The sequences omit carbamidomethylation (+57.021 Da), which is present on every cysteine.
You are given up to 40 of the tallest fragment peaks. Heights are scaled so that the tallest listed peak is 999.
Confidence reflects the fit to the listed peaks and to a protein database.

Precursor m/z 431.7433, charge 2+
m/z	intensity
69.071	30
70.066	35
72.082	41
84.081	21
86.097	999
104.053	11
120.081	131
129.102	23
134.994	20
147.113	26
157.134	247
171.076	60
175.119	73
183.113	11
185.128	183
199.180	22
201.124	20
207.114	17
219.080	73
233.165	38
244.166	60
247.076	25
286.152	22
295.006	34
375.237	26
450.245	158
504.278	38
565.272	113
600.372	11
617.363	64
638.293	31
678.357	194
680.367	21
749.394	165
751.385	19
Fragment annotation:
86.097  imm. L/I
120.081  imm. F
157.134  a2
175.119  y1
185.128  b2
286.152  y2-NH3
450.245  y3
565.272  y4
678.357  y5
749.394  y6
Likeliest peptide: IALDFQR (very strong)
Mods: none | Calculated monoisotopic mass: 861.4709 Da | Intensity explained: 75% | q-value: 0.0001 | Order not fixed by the main ion series: F5-Q6

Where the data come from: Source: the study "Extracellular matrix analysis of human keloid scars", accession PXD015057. Biological source: Homo sapiens. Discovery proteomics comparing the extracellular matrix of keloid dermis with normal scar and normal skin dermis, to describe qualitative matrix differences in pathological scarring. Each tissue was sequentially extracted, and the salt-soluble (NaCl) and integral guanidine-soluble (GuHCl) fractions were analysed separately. Sample conditions: material: dermis (de-epithelialized skin); extract: 0.5 M sodium chloride (loosely bound ECM fraction). The proteins had been digested by trypsin. MS instrument: Q Exactive.